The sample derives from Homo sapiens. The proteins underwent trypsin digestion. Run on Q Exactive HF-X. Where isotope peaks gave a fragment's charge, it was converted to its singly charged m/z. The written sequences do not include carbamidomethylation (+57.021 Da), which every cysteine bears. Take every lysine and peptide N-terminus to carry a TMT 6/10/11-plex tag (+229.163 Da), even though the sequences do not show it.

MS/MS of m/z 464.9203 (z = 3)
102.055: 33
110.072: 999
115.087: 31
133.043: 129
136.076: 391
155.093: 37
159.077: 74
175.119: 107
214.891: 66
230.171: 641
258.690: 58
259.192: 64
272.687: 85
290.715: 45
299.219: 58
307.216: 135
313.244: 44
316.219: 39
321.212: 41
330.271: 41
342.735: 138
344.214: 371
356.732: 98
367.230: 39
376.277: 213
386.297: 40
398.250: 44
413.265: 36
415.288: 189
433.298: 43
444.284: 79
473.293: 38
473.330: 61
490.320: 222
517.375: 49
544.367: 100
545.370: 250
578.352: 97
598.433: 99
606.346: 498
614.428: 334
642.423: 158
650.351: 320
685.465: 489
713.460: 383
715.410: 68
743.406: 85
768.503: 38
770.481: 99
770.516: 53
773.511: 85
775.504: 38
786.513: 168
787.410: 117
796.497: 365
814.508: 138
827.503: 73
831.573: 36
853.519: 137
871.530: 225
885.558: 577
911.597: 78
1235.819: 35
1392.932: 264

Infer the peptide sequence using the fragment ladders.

The precursor ion at m/z 464.9203 carries charge 3+, so its neutral mass is 1391.739 Da.

y series | from C-terminus | start H2O + H+ (19.018):
y1 376.277: +357.259 = K(+229.16)
y2 490.320: +114.043 = N
y3 650.351: +160.031 = C(+57.02)
y4 787.410: +137.059 = H
From the last y ion up to MH+: 605.34 = a stretch that the mass alone does not identify

The b series goes from the N-terminus, and its starting value is a proton (1.007):
b1 344.214: +343.207 = N with the terminal +229.16
b3 606.346: +262.132 = a gap that fits V + Y (order open)
b4 743.406: +137.060 = H
Delta (MH+ - H2O - last b): 631.33 = a stretch that the mass alone does not identify

Reading, N- to C-terminus: N{262.132}HCNK (unresolved stretches are given as masses).

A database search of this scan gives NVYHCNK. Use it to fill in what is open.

- VY: calculated 262.132, observed 262.132
The peptide's calculated mass is 1391.739 Da.

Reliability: 99%
Identified fragments:
ion	m/z
y1	376.28
y2	490.32
y3	650.35
y4	787.41
b1	344.21
b3	606.35
b4	743.41
y2-NH3	473.29
a1	316.22
a2	415.29
a3	578.35
a4	715.41
immonium H	110.07
immonium C(cam)	133.04
immonium Y	136.08
whole tag	230.17